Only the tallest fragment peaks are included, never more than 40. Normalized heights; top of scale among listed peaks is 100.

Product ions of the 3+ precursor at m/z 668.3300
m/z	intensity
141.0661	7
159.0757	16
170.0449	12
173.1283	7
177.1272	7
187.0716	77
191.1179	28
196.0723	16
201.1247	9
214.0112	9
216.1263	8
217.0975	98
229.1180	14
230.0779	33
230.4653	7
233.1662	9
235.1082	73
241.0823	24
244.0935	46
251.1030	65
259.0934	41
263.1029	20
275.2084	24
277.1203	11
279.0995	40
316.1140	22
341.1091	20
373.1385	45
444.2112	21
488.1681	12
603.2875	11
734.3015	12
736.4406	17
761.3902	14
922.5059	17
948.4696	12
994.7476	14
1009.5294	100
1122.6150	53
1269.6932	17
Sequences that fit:
1. FDGGEEVFLSGEFNSLKK: 90%
Elemental formula: C91H135N21O30 | Monoisotopic mass: 2001.9684 Da | Error: -0.1 ppm | Cleavages seen: 7 of 17 | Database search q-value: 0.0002 | Species: Mus musculus
Labelled peaks: {"275.21": "y2", "736.44": "y6", "922.51": "y8", "1009.53": "y9", "1122.62": "y10", "1269.69": "y11", "263.10": "b2", "734.30": "b7", "488.17": "b5-H2O", "235.11": "a2", "230.08": "int. DGG", "244.09": "int. GGE", "316.11": "int. GEE", "373.14": "int. GGEE"}

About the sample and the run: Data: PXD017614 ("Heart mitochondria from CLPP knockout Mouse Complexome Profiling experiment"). This one is from Mus musculus. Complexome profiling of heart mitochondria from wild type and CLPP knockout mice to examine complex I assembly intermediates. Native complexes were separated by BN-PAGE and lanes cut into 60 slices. Conditions of this sample: material: heart mitochondria; extract: digitonin, BN-PAGE gel slices. Digestion: trypsin. Instrument | Q Exactive. Fragments with a clear isotope pattern were recalculated as singly charged ions.